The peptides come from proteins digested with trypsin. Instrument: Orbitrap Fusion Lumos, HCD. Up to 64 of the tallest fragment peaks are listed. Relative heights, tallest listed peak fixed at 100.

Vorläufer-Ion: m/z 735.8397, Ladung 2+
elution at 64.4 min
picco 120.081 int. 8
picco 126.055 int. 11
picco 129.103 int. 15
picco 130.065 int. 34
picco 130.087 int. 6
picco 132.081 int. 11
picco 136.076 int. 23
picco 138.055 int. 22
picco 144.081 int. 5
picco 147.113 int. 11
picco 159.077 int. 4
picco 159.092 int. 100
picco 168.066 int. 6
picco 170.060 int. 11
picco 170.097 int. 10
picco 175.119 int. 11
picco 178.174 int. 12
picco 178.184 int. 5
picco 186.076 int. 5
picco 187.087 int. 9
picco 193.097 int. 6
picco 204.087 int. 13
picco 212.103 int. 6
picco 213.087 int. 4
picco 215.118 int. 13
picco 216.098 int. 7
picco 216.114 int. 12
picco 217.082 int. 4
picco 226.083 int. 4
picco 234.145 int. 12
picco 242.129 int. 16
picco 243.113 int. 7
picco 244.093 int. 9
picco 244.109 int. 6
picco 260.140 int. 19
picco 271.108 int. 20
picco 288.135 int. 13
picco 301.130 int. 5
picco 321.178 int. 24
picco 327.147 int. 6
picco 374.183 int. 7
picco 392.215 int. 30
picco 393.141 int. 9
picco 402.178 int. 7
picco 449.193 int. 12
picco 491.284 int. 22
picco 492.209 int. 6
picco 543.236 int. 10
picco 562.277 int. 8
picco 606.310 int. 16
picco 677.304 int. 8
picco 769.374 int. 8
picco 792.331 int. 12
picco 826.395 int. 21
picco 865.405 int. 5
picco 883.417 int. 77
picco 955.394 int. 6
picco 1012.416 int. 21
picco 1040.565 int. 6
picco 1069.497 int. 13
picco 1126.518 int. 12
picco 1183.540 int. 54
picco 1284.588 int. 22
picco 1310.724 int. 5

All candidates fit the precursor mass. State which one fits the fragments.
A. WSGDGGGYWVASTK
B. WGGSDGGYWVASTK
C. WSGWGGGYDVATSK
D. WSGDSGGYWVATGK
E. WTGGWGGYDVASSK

The answer is E.

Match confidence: 99%
Fragment annotation: imm(W) (159.092), y_9 (883.417), y_12 (1183.540), y_4 (392.215), y_3 (321.178), imm(Y) (136.076), y_13 (1284.588), y_5 (491.284), y_8 (826.395), a_2 (260.140), y_6 (606.310), y_1-H2O (129.103), b_2 (288.135), y_10 (1069.497), y_2 (234.145), y_11 (1126.518), GW-CO internal (216.114), y_1 (147.113), GGYD internal (393.141), y_7 (769.374), a_4 (374.183), b_4 (402.178), TGG internal (216.098), GW internal (244.109), b_3-H2O (327.147), y_1-NH3 (130.087), y_9-H2O (865.405), GGW internal (301.130), TG internal (159.077)